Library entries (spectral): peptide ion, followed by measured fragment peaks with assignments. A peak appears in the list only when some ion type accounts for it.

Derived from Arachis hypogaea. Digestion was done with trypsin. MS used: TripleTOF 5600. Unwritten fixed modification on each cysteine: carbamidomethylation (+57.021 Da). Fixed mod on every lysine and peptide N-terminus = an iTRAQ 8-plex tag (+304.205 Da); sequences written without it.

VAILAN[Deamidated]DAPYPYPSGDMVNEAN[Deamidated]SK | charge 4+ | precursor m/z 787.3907
305.211,605 <intact tag>
315.129,227 <internal-NEA>
404.280,595 <b(1)>
451.323,999 <y(1)>
475.317,663 <b(2)>
538.352,805 <y(2)>
560.403,150 <a(3)>
588.397,702 <b(3)>
653.372,603 <y(3)>
701.478,593 <b(4)>
724.409,406 <y(4)>
772.530,267 <b(5)>
853.450,157 <y(5)>
967.492,238 <y(6)>
1002.560,340 <b(7)>
1073.628,553 <b(8)>
1333.741,187 <b(10)>
Probability correct: 85%
Other candidates: VAILANDAPYPYPSGDMVNEAN[Deamidated]SK at M+1 10%